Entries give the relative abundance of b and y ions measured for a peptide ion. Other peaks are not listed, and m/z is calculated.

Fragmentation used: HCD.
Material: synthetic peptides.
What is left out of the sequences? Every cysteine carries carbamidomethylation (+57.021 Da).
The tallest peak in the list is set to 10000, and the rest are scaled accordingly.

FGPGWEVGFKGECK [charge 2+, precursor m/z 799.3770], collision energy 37
peak 147.113 1801 <y1>
peak 205.097 1000 <b2>
peak 307.143 6401 <y2>
peak 359.171 1200 <b4>
peak 436.186 400 <y3>
peak 462.734 300 <y8(2+)>
peak 493.208 6899 <y4>
peak 545.251 300 <b5>
peak 620.295 900 <y10(2+)>
peak 621.302 4700 <y5>
peak 648.806 300 <y11(2+)>
peak 674.293 400 <b6>
peak 697.332 2300 <y12(2+)>
peak 725.843 800 <y13(2+)>
peak 768.371 2400 <y6>
peak 825.392 10000 <y7>
peak 924.461 5898 <y8>
peak 1053.503 4800 <y9>
peak 1239.583 1300 <y10>
peak 1296.604 2300 <y11>

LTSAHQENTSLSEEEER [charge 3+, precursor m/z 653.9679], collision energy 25
peak 175.119 300 <y1>
peak 215.139 1000 <b2>
peak 304.162 500 <y2>
peak 389.664 900 <y6(2+)>
peak 433.204 800 <y3>
peak 441.209 600 <b8(2+)>
peak 446.206 800 <y7(2+)>
peak 489.722 300 <y8(2+)>
peak 491.733 1400 <b9(2+)>
peak 510.267 100 <b5>
peak 535.249 1200 <b10(2+)>
peak 540.246 200 <y9(2+)>
peak 562.247 2300 <y4>
peak 591.791 400 <b11(2+)>
peak 635.307 500 <b12(2+)>
peak 638.326 200 <b6>
peak 691.289 2700 <y5>
peak 767.368 400 <b7>
peak 778.321 10000 <y6>
peak 794.348 300 <y13(2+)>
peak 829.866 100 <y14(2+)>
peak 873.382 2100 <y15(2+)>
peak 881.411 700 <b8>
peak 891.405 3301 <y7>
peak 893.392 200 <b16(2+)>
peak 923.906 900 <y16(2+)>
peak 978.437 1700 <y8>
peak 982.459 600 <b9>
peak 1069.491 1100 <b10>
peak 1079.485 300 <y9>
peak 1182.575 400 <b11>

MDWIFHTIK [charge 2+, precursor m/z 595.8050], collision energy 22
peak 147.113 4099 <y1>
peak 247.075 3201 <b2>
peak 260.197 1100 <y2>
peak 361.245 2000 <y3>
peak 433.154 5898 <b3>
peak 472.771 10000 <y7(2+)>
peak 498.303 2500 <y4>
peak 530.285 3201 <y8(2+)>
peak 546.238 1400 <b4>
peak 645.372 8799 <y5>
peak 758.456 3999 <y6>
peak 830.365 1801 <b6>
peak 944.535 3301 <y7>
peak 1044.497 2000 <b8>
peak 1059.562 2200 <y8>

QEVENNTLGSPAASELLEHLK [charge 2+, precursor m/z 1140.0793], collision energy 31
peak 258.108 2100 <b2>
peak 260.197 300 <y2>
peak 357.177 2200 <b3>
peak 397.256 2600 <y3>
peak 486.219 1300 <b4>
peak 526.298 1600 <y4>
peak 600.262 400 <b5>
peak 639.382 1500 <y5>
peak 752.466 600 <y6>
peak 815.353 400 <b7>
peak 881.509 500 <y7>
peak 897.473 900 <y17(2+)>
peak 928.437 500 <b8>
peak 968.541 1600 <y8>
peak 1011.529 400 <y19(2+)>
peak 1039.578 1400 <y9>
peak 1207.668 10000 <y11>
peak 1294.700 2600 <y12>
peak 1351.722 8701 <y13>
peak 1464.806 2800 <y14>
peak 1565.853 1100 <y15>
peak 1679.896 500 <y16>

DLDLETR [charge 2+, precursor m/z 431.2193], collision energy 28
peak 175.119 300 <y1>
peak 229.118 2000 <b2>
peak 276.167 1500 <y2>
peak 344.145 1000 <b3>
peak 405.209 1500 <y3>
peak 518.293 2800 <y4>
peak 633.320 10000 <y5>

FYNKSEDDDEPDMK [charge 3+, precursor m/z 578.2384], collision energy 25
peak 147.113 700 <y1>
peak 245.620 500 <y4(2+)>
peak 278.153 3000 <y2>
peak 311.139 1400 <b2>
peak 385.179 200 <b6(2+)>
peak 393.180 200 <y3>
peak 425.182 200 <b3>
peak 442.693 500 <b7(2+)>
peak 482.682 200 <y8(2+)>
peak 490.233 3601 <y4>
peak 500.206 400 <b8(2+)>
peak 553.277 100 <b4>
peak 557.720 800 <b9(2+)>
peak 619.276 1100 <y5>
peak 622.241 600 <b10(2+)>
peak 640.309 200 <b5>
peak 654.767 1000 <y11(2+)>
peak 711.788 10000 <y12(2+)>
peak 728.281 300 <b12(2+)>
peak 734.303 1100 <y6>
peak 769.352 400 <b6>
peak 793.320 5498 <y13(2+)>
peak 849.329 800 <y7>
peak 884.378 400 <b7>
peak 964.356 700 <y8>
peak 999.405 200 <b8>
peak 1093.399 500 <y9>
peak 1114.432 600 <b9>
peak 1180.431 1200 <y10>
peak 1243.475 500 <b10>

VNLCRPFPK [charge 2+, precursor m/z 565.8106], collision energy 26
peak 147.113 900 <y1>
peak 214.119 5698 <b2>
peak 244.166 8501 <y2>
peak 322.171 200 <b5(2+)>
peak 327.203 1000 <b3>
peak 391.234 300 <y3>
peak 444.231 900 <b7(2+)>
peak 459.255 3301 <y7(2+)>
peak 487.233 200 <b4>
peak 488.287 10000 <y4>
peak 492.758 600 <b8(2+)>
peak 516.276 8901 <y8(2+)>
peak 643.334 1899 <b5>
peak 644.388 1100 <y5>
peak 740.387 400 <b6>
peak 804.419 4299 <y6>
peak 887.456 10000 <b7>
peak 917.503 6401 <y7>
peak 1031.546 2000 <y8>

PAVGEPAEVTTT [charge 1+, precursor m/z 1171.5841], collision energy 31
peak 169.097 3501 <b2>
peak 221.113 200 <y2>
peak 268.166 2600 <b3>
peak 325.187 1500 <b4>
peak 421.229 300 <y4>
peak 454.230 10000 <b5>
peak 551.282 1000 <b6>
peak 622.320 2200 <b7>
peak 718.362 7402 <y7>
peak 751.362 6299 <b8>
peak 850.430 4500 <b9>
peak 951.478 1200 <b10>
peak 1052.526 800 <b11>

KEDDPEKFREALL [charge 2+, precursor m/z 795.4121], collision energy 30
peak 245.186 300 <y2>
peak 258.145 500 <b2>
peak 373.172 1700 <b3>
peak 488.199 7900 <b4>
peak 551.816 1400 <y9(2+)>
peak 573.283 200 <b9(2+)>
peak 601.367 500 <y5>
peak 609.330 400 <y10(2+)>
peak 637.804 400 <b10(2+)>
peak 666.843 1300 <y11(2+)>
peak 673.323 1400 <b11(2+)>
peak 714.294 400 <b6>
peak 729.865 3401 <b12(2+)>
peak 731.365 1801 <y12(2+)>
peak 748.435 1200 <y6>
peak 842.389 500 <b7>
peak 876.530 1200 <y7>
peak 1005.573 500 <y8>
peak 1102.625 10000 <y9>
peak 1217.652 1000 <y10>
peak 1332.679 700 <y11>
peak 1345.638 100 <b11>
peak 1461.722 400 <y12>

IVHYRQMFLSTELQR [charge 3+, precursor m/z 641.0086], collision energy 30
peak 175.119 833 <y1>
peak 213.160 833 <b2>
peak 303.178 208 <y2>
peak 350.219 1250 <b3>
peak 367.196 104 <y6(2+)>
peak 399.224 1042 <b6(2+)>
peak 416.262 938 <y3>
peak 464.745 1666 <b7(2+)>
peak 538.279 3125 <b8(2+)>
peak 545.304 1042 <y4>
peak 594.821 1042 <b9(2+)>
peak 646.352 1875 <y5>
peak 704.872 1146 <y11(2+)>
peak 733.384 5835 <y6>
peak 786.404 5210 <y12(2+)>
peak 797.442 208 <b6>
peak 846.468 2917 <y7>
peak 854.933 10000 <y13(2+)>
peak 904.467 1354 <y14(2+)>
peak 928.482 625 <b7>
peak 993.536 625 <y8>
peak 1075.551 521 <b8>
peak 1188.635 208 <b9>